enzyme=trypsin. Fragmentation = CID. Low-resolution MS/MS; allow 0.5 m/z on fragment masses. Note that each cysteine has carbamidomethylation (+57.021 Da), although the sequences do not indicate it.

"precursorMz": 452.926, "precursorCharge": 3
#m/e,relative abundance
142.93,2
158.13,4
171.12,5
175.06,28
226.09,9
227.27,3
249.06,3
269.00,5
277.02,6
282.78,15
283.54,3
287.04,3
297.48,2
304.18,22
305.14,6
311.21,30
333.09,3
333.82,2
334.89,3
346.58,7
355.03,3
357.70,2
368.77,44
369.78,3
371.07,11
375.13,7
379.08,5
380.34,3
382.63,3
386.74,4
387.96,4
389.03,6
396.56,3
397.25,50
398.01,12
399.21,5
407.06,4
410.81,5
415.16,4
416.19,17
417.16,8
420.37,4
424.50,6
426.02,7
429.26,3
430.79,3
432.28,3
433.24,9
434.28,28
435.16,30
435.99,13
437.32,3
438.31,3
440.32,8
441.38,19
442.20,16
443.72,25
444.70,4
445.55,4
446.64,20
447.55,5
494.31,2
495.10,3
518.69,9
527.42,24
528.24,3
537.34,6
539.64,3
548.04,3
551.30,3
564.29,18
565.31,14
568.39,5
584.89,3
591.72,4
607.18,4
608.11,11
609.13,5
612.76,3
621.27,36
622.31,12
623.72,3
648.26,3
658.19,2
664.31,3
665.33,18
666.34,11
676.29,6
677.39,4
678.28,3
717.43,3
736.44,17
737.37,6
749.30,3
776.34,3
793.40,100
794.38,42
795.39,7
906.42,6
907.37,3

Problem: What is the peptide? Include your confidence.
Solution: {"NPVIIAGAGLFER": "near certain"}

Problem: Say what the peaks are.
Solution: 175.06 y1, 304.18 y2, 226.09 y3++, 564.29 y4, 282.78 y4++, 621.27 y5, 749.30 y7, 375.13 y7++, 537.34 b5, 665.33 b7, 736.44 b8, 368.77 b8++, 793.40 b9, 397.25 b9++, 906.42 b10, 527.42 b11++, 433.24 y3-H2O, 311.21 b3 or y5++, 622.31 y5 M+1, 737.37 b8 M+1, 794.38 b9 M+1, 907.37 b10 M+1

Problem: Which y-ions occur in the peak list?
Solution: y1, y2, y3, y4, y5 and y7.

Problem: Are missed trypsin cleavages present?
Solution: No missed sites.

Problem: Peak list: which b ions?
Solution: b5, b7, b8, b9, b10 and b11.